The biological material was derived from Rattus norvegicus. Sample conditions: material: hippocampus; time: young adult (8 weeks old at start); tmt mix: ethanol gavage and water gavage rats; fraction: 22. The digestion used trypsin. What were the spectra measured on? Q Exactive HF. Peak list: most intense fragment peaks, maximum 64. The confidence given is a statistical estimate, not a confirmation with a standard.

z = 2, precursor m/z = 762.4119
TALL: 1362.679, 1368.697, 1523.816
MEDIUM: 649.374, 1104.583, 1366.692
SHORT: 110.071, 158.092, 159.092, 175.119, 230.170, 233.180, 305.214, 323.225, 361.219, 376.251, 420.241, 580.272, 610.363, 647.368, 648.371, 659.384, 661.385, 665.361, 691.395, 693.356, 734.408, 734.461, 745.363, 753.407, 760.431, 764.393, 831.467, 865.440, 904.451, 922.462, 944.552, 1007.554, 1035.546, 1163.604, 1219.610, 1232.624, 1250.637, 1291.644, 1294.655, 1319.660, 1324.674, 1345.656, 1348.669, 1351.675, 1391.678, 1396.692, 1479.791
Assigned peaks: 1523.82 is precursor, 1104.58 is y10, 175.12 is y1, 922.46 is b6, 831.47 is y8, 420.24 is b1, 764.39 is b4, 1035.55 is b7, 580.27 is b2, 693.36 is b3, 944.55 is y9, 904.45 is b6-18, 760.43 is y7, 753.41 is precursor-18(2+), 865.44 is b5, 305.21 is whole tag, 659.38 is y6, 1163.60 is b8, 665.36 is a3, 158.09 is y1-17, 1007.55 is a7, 1232.62 is b9-18, 361.22 is y3, 1250.64 is b9
Peptide matches:
* [TMTpro]-DC[Carbamidomethyl]IATGIQSVR (prob. 0.99)
Modified residues: a TMTpro tag on the N-terminus and carbamidomethylation on C2
Chemical formula: C57[13C]7H111N17[15N]2O21S
Mass error: -0.4 ppm
Explained intensity: 45%
Cleavages seen: 10 of 10
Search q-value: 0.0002
Species: Rattus norvegicus
Neutral mass: 1522.809 Da
Residues the ladder does not order: none